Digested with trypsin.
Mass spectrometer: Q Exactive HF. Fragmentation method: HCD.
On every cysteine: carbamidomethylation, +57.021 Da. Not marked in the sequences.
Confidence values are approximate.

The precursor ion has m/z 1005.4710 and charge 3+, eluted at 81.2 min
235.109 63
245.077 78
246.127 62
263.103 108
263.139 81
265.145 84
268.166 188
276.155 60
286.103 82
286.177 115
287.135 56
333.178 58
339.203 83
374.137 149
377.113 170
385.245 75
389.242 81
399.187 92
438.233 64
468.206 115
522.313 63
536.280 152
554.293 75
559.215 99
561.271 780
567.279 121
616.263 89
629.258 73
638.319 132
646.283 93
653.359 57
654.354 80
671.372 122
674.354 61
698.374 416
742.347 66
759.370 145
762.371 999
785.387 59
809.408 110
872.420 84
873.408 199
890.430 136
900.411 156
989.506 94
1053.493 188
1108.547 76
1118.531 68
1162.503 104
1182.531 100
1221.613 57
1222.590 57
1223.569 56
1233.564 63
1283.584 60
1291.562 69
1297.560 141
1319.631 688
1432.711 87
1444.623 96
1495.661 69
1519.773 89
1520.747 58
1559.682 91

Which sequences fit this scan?
VSVVANTPSGPVEAFDFDEYQPEM(ox)LEK - 0.99

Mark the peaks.
762.371 y6 | 698.374 y6-CH4SO | 873.408 y7-NH3 | 268.166 b3-H2O | 1053.493 y8 | 536.280 y4 | 374.137 int. PEM(ox) | 1297.560 y10 | 890.430 y7 | 671.372 b7 | 567.279 int. PSGPVE | 286.177 b3 | 1182.531 y9 | 1444.623 y11 | 616.263 int. PEM(ox)LE | 872.420 y7-H2O | 389.242 y3 | 385.245 b4 | 1495.661 y12-CH4SO | 1118.531 y9-CH4SO | 438.233 int. PSGPV | 1233.564 y10-CH4SO | 276.155 y2 | 653.359 b7-H2O | 287.135 int. ANT

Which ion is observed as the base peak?
The m/z 762.371 peak is y6, meaning the last 6 residues (PEMLEK), charge 1+.

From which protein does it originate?
Collagen alpha-3(VI) chain (COL6A3, P12111), residues 1887 to 1913.

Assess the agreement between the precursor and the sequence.
Using the theoretical m/z of 1005.4707, one obtains an error of +0.3 ppm.

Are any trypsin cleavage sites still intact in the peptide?
The peptide contains none.